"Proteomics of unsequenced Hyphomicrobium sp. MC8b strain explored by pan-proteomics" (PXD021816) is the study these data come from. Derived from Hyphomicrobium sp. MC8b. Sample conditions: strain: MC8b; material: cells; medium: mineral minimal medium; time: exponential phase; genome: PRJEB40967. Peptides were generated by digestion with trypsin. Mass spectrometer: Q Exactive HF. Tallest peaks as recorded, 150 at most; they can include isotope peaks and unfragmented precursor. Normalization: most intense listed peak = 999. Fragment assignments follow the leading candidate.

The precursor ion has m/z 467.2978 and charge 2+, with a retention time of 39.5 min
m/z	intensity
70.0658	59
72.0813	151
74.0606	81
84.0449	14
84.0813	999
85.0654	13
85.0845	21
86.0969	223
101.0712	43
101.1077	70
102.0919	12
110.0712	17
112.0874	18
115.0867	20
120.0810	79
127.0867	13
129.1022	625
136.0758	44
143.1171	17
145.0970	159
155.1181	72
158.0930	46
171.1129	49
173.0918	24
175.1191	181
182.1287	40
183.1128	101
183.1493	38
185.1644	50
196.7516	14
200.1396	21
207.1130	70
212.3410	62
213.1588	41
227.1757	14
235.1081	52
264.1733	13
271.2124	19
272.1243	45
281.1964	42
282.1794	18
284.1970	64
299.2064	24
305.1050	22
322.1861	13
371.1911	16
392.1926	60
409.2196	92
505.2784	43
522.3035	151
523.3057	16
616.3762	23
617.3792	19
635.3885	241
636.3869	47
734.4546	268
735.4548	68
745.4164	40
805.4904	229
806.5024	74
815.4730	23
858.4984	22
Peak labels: 175.1191 (y1) | 322.1861 (y2) | 409.2196 (y3) | 522.3035 (y4) | 635.3885 (y5) | 734.4546 (y6) | 805.4904 (y7) | 200.1396 (b2) | 299.2064 (b3) | 158.0930 (y1-NH3) | 392.1926 (y3-NH3) | 505.2784 (y4-NH3) | 182.1287 (b2-H2O) | 183.1128 (b2-NH3) | 281.1964 (b3-H2O) | 282.1794 (b3-NH3) | 101.1077 (a1) | 271.2124 (a3) | 143.1171 (internal-AV-CO) | 171.1129 (internal-AV) | 185.1644 (internal-VL-CO) | 207.1130 (internal-SF-CO) | 213.1588 (internal-VL) | 227.1757 (internal-LL) | 235.1081 (internal-SF) | 284.1970 (internal-AVL) | 72.0813 (imm(V)) | 84.0813 (imm(K-NH3)) | 86.0969 (imm(L/I)) | 112.0874 (imm(R-NH3)) | 120.0810 (imm(F)) | 85.0845 (imm(K-NH3) iso1) | 523.3057 (y4 iso1) | 636.3869 (y5 iso1) | 735.4548 (y6 iso1)
Peptide call: KAVLLSFR (confidence 0.99)
Mods: none
Formula: C44H76N12O10
Precursor error: +0.3 ppm
Explained intensity: 69%
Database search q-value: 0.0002
Precursor neutral mass: 932.581 Da
Residues the ladder does not order: none